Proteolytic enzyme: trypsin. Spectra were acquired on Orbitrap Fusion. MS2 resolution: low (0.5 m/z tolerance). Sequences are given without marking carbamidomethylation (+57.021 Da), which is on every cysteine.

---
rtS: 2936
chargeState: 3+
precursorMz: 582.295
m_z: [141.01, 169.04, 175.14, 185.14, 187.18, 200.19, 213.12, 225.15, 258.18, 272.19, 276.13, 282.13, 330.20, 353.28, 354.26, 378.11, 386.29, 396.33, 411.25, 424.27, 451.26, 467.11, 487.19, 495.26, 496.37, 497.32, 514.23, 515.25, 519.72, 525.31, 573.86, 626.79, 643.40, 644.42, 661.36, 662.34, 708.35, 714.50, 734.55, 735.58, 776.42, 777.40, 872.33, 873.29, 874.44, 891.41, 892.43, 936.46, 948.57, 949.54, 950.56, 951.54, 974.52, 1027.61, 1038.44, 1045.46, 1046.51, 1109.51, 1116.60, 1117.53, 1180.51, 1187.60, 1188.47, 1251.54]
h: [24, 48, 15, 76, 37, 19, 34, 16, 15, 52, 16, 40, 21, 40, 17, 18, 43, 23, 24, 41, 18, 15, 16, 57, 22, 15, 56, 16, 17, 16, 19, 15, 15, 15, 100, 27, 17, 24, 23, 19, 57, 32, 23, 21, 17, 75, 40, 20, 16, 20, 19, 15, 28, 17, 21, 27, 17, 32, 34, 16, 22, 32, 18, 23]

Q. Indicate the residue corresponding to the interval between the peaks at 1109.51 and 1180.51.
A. With a residue mass of 71.04, alanine (A) matches the gap of 71.00.

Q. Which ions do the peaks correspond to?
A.
| m/z | ion |
|---|---|
| 175.14 | y1 |
| 185.14 | a2 |
| 213.12 | b2 |
| 272.19 | y2 |
| 282.13 | a3 |
| 353.28 | a4 |
| 386.29 | y3 |
| 514.23 | y4 |
| 515.25 | y4 isotope |
| 519.72 | y8++ |
| 643.40 | y5-H2O |
| 661.36 | y5 |
| 662.34 | y5 isotope |
| 776.42 | y6 |
| 777.40 | y6 isotope |
| 891.41 | y7 |
| 892.43 | y7 isotope |
| 1038.44 | y8 |
| 1109.51 | y9 |
| 1180.51 | y10 |
| 1251.54 | y11 |

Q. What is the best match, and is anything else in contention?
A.
* VLPALAAAM(ox)DDFQNPR: 99%

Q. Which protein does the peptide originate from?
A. Emb2734 (AXX17_At5g19740, A0A178UQ41), residues 462 to 477; number of other genes with the same peptide: 1.

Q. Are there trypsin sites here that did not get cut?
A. None present.